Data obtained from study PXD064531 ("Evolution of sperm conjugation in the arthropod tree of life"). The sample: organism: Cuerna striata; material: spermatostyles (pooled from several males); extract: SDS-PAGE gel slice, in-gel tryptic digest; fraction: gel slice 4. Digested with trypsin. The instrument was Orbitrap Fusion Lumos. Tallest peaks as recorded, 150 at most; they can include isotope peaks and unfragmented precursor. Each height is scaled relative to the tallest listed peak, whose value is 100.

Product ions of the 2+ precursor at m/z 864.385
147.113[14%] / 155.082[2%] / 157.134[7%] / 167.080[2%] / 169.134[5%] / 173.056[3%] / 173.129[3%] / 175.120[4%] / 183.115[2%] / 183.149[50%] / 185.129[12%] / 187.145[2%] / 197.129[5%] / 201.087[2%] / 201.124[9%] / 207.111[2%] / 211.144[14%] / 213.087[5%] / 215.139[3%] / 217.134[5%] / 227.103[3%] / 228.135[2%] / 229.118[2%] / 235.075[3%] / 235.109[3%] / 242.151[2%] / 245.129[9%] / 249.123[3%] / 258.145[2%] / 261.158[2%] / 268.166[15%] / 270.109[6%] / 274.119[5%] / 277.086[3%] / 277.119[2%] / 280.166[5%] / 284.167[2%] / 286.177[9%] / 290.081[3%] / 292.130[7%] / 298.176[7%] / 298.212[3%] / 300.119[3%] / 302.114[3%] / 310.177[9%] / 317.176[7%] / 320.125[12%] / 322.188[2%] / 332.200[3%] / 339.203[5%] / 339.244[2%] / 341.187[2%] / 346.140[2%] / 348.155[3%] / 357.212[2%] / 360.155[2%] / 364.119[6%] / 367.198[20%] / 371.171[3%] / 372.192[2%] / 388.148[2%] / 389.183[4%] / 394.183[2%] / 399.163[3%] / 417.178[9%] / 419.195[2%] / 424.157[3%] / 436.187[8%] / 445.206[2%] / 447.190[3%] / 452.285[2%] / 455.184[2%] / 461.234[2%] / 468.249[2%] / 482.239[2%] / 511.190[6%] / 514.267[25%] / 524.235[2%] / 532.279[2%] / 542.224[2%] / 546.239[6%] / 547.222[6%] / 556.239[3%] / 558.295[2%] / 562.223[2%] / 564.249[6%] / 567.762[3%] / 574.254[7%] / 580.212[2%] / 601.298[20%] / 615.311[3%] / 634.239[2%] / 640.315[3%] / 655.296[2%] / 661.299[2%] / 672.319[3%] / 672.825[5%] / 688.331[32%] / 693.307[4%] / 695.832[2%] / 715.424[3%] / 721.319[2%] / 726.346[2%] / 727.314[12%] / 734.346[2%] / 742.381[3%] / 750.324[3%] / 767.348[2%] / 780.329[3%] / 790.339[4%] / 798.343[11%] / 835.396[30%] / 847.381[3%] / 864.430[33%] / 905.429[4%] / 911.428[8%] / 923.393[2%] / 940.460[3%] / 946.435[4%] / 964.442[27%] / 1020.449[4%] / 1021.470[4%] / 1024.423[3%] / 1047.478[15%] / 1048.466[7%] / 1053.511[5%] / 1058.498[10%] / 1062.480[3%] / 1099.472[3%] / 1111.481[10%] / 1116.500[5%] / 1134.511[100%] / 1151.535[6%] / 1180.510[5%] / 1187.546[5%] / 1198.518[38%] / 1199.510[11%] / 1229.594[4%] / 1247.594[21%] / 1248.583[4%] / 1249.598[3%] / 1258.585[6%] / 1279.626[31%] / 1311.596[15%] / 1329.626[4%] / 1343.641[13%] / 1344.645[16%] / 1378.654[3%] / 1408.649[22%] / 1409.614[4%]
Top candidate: GDFPISM[+15.9949]EFSSFGYK
Match confidence: 0.99
Molecular formula: C80H110N16O25S | Share of listed intensity explained: 46% | Cleavages seen: 13 of 14 | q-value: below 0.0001 | Protein match: Parkin coregulated gene protein homolog (g.27822, A0A1B6G4I2) | Measured neutral mass: 1726.755 Da
Identified fragments:
mz,ion
1134.51,y10-CH4SO
1198.52,y10
688.33,y6
835.40,y7
964.44,y8
514.27,y4
1408.65,y12
1247.59,y11-CH4SO
601.30,y5
367.20,y3
1344.65,y12-CH4SO
1311.60,y11
1047.48,y9-CH4SO
147.11,y1
320.13,b3
1111.48,y9
417.18,b4
310.18,y2
298.18,int(PIS)
292.13,a3
574.25,int(PISM[+15.9949]E)
364.12,int(SM[+15.9949]E)
511.19,int(SM[+15.9949]EF)
1180.51,y10-H2O
280.17,int(PIS-H2O)
946.44,y8-H2O
389.18,a4
424.16,int(M[+15.9949]EF)
302.11,b3-H2O
399.16,b4-H2O
173.06,b2
556.24,y9 2+
360.16,int(DFP)
721.32,int(PISM[+15.9949]EF)
Probably co-isolated: LALTAAEFLAYQC[+57.0215]EK (2+), giving b2 185.13, b3 298.21, y3 436.19, y4 564.25, y5 727.31, y6 798.34, y7 911.43, y8 1058.50, y9 1187.55, y10 1258.59